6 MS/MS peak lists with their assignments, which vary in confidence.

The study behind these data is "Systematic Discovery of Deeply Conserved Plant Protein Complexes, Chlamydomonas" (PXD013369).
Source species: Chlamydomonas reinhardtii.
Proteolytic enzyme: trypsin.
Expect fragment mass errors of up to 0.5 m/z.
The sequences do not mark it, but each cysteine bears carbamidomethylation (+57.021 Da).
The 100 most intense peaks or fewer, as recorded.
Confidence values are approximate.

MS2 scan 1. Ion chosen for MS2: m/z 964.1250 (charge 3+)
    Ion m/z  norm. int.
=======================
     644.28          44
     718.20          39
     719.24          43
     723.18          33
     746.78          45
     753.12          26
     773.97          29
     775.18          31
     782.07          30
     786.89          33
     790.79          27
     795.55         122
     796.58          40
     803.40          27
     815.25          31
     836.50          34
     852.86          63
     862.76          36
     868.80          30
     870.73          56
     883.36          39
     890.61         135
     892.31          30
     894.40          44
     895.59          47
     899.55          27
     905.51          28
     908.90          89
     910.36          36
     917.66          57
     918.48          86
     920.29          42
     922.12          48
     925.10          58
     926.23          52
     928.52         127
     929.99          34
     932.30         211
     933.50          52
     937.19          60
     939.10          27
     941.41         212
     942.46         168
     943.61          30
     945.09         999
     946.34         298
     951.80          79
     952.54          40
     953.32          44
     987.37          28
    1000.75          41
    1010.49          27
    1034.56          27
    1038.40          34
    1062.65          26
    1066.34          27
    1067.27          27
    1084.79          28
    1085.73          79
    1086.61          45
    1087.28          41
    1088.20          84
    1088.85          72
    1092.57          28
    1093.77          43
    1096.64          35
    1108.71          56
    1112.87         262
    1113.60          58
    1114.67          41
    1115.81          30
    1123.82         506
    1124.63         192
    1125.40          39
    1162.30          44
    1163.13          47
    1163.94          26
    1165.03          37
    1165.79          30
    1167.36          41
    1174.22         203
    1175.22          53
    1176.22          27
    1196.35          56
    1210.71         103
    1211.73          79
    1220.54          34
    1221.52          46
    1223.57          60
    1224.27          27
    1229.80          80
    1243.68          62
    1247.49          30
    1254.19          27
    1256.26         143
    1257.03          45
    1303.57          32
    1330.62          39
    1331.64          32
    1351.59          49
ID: IGDEQTPEDAEDGPPELLFIHGGHTSK as its M+1 isotope, probability 90%
Monoisotopic mass: 2888.3464 Da
Precursor neutral mass: 2889.353 Da (M+1 peak)
Peak assignments:
| m/z | ion |
|---|---|
| 644.28 | b6 |
| 795.55 | y15(2+) |
| 836.50 | y8 |
| 945.09 | b18-18(2+) |
| 1096.64 | y10 |
| 1123.82 | y21(2+) |
| 1174.22 | y22(2+) |

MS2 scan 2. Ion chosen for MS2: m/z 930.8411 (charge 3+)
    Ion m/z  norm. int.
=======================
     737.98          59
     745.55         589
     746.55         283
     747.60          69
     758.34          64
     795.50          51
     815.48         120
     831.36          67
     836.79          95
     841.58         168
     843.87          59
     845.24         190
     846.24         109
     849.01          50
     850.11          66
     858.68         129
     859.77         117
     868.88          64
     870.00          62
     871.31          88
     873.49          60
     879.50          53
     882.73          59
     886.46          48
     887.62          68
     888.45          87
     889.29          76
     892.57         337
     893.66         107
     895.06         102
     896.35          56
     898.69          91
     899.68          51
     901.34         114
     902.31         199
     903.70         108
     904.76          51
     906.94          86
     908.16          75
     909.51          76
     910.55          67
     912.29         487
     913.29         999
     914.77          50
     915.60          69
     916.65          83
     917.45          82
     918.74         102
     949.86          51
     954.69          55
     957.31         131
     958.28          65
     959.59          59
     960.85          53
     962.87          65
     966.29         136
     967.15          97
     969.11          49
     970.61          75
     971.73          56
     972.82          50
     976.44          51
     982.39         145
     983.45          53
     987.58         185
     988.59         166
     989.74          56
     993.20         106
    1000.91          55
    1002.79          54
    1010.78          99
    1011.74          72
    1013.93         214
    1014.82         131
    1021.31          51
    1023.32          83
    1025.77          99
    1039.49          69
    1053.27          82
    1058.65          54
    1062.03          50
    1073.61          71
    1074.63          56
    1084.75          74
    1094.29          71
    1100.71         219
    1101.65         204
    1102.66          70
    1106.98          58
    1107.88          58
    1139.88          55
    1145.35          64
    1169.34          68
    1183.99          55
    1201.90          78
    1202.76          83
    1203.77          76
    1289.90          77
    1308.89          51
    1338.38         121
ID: FEQAQGQVVLPLYIENTLPNFVIR as its M+2 isotope, probability 90%
Monoisotopic mass: 2787.4960 Da
Precursor neutral mass: 2789.501 Da (M+2 peak)
Peak assignments:
| m/z | ion |
|---|---|
| 745.55 | y6 |
| 746.55 | y6 isotope |
| 841.58 | y7-17 |
| 845.24 | y14(2+) |
| 858.68 | y7 or b15(2+) |
| 888.45 | b8 |
| 892.57 | y15-18(2+) |
| 957.31 | b17-18(2+) |
| 966.29 | b17(2+) |
| 987.58 | b9 |
| 1100.71 | b10 |
| 1202.76 | y10 |
| 1203.77 | y10 isotope |

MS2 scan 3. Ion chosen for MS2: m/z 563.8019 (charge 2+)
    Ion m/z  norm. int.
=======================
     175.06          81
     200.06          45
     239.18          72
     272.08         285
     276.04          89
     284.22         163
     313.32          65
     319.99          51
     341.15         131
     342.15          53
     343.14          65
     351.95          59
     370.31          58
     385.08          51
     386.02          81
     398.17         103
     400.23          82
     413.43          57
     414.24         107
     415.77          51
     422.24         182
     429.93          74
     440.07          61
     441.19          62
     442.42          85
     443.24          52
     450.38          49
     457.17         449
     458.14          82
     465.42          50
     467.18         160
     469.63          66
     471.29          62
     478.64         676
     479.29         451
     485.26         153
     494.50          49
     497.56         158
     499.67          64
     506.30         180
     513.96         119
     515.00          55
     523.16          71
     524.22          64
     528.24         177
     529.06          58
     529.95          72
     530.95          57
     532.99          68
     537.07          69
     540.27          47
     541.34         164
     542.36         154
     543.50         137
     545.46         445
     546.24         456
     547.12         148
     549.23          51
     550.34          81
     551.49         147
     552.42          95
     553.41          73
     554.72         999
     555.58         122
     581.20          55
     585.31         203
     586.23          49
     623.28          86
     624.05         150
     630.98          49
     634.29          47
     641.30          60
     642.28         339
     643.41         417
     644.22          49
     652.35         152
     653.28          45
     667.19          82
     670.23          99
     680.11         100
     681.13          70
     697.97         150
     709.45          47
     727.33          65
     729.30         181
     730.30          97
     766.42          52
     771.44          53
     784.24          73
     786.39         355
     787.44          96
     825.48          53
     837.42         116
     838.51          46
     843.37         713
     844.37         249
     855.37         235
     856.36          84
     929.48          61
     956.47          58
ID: GLLGGSGGAGGAPR, probability 99%
Monoisotopic mass: 1125.5891 Da
Precursor mass error: +0.2 ppm
Precursor neutral mass: 1125.589 Da
Peak assignments:
| m/z | ion |
|---|---|
| 175.06 | y1 |
| 272.08 | y2 |
| 284.22 | b3 |
| 341.15 | b4 |
| 343.14 | y3 |
| 398.17 | b5 |
| 400.23 | y4 |
| 422.24 | y11(2+) |
| 457.17 | y5 |
| 458.14 | y5 isotope |
| 467.18 | b6-18 |
| 478.64 | y12(2+) |
| 485.26 | b6 |
| 528.24 | y6 |
| 529.06 | y6 isotope |
| 554.72 | prec-18(2+) |
| 581.20 | b8-18 |
| 585.31 | y7 |
| 586.23 | y7 isotope |
| 642.28 | y8 |
| 652.35 | b9-18 |
| 653.28 | b9-18 isotope |
| 670.23 | b9 |
| 727.33 | b10 |
| 729.30 | y9 |
| 730.30 | y9 isotope |
| 766.42 | b11-18 |
| 786.39 | y10 |
| 787.44 | y10 isotope |
| 837.42 | b12-18 |
| 838.51 | b12-18 isotope |
| 843.37 | y11 |
| 844.37 | y11 isotope |
| 855.37 | b12 |
| 856.36 | b12 isotope |
| 956.47 | y12 |

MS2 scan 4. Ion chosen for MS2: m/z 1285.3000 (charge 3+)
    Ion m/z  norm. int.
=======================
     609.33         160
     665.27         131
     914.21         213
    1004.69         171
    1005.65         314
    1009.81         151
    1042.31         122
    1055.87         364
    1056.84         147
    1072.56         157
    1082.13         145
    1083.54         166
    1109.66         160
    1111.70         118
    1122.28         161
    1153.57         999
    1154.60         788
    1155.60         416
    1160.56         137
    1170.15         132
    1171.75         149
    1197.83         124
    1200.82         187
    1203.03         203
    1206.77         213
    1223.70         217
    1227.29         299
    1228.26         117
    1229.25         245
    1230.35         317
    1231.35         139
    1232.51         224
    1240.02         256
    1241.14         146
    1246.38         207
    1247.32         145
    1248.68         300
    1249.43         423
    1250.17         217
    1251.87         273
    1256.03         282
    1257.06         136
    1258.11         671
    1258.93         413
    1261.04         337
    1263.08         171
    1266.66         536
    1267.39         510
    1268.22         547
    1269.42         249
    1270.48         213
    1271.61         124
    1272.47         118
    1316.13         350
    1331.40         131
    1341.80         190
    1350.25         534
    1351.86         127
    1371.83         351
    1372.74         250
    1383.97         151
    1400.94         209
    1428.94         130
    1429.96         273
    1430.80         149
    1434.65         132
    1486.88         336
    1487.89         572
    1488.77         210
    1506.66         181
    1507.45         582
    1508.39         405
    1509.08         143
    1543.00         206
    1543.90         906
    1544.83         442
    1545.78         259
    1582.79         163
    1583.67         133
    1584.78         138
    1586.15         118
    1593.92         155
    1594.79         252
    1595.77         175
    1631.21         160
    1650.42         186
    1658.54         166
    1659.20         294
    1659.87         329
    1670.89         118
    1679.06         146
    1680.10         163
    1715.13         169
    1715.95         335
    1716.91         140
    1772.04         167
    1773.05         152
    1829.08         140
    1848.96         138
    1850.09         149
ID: VPILLETIDDLGNNRGQSVM(ox)QCIDPANFDIYTGR as its M+3 isotope, probability 65%; VPILLETIDDLGNNRGQSVM(ox)QCIDPAN(deam)FDIYTGR as its M+2 isotope, probability 10%; VPILLETIDDLGNNRGQSVM(ox)Q(deam)CIDPANFDIYTGR as its M+2 isotope, probability 10%; none of these, probability 15%
The extra dalton could be deamidation or an isotope peak.
Precursor neutral mass: 3852.878 Da (M+3 peak)
Peak assignments under the best match:
| m/z | ion |
|---|---|
| 665.27 | b6 |
| 1153.57 | y10 |
| 1154.60 | y10 isotope |
| 1229.25 | y21(2+) |
| 1268.22 | y11 |
| 1371.83 | y24(2+) |
| 1428.94 | y25(2+) |
| 1486.88 | y26(2+) |
| 1507.45 | b14 |
| 1508.39 | b14 isotope |
| 1543.00 | y27(2+) |

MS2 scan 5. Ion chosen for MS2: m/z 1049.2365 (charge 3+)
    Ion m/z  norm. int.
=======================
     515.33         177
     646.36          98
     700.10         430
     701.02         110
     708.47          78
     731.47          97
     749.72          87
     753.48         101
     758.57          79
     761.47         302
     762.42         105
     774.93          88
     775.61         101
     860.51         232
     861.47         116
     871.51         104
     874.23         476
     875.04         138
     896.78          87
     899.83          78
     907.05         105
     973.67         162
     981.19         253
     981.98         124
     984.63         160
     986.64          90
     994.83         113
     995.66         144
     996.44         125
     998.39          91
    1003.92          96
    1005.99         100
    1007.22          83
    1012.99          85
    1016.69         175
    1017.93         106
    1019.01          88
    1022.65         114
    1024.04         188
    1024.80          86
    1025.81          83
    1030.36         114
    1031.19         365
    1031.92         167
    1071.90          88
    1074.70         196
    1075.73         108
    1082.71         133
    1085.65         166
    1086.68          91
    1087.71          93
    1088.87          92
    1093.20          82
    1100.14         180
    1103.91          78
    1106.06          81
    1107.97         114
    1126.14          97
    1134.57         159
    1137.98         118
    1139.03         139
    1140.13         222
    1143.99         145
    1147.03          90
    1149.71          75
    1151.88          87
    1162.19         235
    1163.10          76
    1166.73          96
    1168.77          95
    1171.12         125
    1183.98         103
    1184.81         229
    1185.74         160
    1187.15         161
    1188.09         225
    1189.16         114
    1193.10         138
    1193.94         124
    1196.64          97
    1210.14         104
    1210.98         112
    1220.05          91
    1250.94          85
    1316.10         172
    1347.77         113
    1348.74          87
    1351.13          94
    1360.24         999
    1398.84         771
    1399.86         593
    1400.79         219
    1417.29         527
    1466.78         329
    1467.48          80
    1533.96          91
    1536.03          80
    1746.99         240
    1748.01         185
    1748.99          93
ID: VVSPDPIYLTVYSVNVPNLTLVDMPGLTK as its M+1 isotope, probability 65%; VVSPDPIYLTVYSVNVPN(deam)LTLVDMPGLTK, probability 15%; VVSPDPIYLTVYSVN(deam)VPNLTLVDMPGLTK, probability 15%
The extra dalton could be deamidation or an isotope peak.
Precursor neutral mass: 3144.688 Da (M+1 peak)
Peak assignments under the best match:
| m/z | ion |
|---|---|
| 515.33 | y5 |
| 646.36 | y6 |
| 700.10 | y13(2+) |
| 708.47 | b7 |
| 749.72 | y14(2+) |
| 758.57 | b14-18(2+) |
| 761.47 | y7 |
| 762.42 | y7 isotope |
| 860.51 | y8 |
| 861.47 | y8 isotope |
| 871.51 | b8 |
| 874.23 | b16(2+) |
| 899.83 | y17(2+) |
| 973.67 | y9 |
| 981.19 | y18(2+) |
| 984.63 | b9 |
| 1074.70 | y10 |
| 1075.73 | y10 isotope |
| 1085.65 | b10 |
| 1137.98 | y21(2+) |
| 1166.73 | b11-18 |
| 1184.81 | b11 |
| 1185.74 | b11 isotope |
| 1347.77 | b12 |
| 1348.74 | b12 isotope |
| 1398.84 | y13 |
| 1399.86 | y13 isotope |
| 1533.96 | b14 |
| 1746.99 | b16 |
| 1748.01 | b16 isotope |

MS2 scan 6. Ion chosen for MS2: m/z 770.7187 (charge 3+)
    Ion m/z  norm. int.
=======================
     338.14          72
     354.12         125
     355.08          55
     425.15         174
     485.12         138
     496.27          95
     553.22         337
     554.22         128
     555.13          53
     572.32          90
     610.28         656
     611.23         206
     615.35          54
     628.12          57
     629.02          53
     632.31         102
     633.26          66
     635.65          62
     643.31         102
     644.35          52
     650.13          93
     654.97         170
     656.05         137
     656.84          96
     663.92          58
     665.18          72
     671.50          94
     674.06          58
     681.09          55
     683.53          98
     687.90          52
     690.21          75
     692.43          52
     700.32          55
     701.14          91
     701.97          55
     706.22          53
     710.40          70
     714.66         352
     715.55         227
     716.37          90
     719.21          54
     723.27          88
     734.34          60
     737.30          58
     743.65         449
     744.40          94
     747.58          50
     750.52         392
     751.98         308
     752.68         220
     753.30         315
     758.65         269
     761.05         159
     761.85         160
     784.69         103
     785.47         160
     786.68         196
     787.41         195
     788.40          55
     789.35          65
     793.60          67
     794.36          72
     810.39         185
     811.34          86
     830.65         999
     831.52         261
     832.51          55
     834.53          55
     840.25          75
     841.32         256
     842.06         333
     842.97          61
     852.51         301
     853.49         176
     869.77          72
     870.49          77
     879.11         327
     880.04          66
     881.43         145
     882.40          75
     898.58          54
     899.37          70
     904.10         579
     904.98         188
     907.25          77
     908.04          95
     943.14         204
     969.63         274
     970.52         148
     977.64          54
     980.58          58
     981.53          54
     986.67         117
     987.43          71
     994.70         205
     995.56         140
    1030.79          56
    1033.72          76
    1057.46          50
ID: MVGGGAVAAGGAASGGSAVASLGGASYR as its M+1 isotope, probability 99%
Monoisotopic mass: 2308.1230 Da
Precursor neutral mass: 2309.134 Da (M+1 peak)
Peak assignments:
| m/z | ion |
|---|---|
| 338.14 | y2 |
| 425.15 | y3 |
| 496.27 | y4 |
| 553.22 | y5 |
| 572.32 | b7 |
| 610.28 | y6 |
| 611.23 | y6 isotope |
| 643.31 | b8 |
| 644.35 | b8 isotope |
| 714.66 | b19(2+) |
| 723.27 | y7 |
| 750.52 | b20(2+) |
| 753.30 | b10-18 |
| 810.39 | y8 |
| 811.34 | y8 isotope |
| 879.11 | b23(2+) |
| 881.43 | y9 |
| 882.40 | y9 isotope |
| 899.37 | b12 |
| 943.14 | b25(2+) |
| 980.58 | y10 |
| 986.67 | b26(2+) |
| 1057.46 | b14 |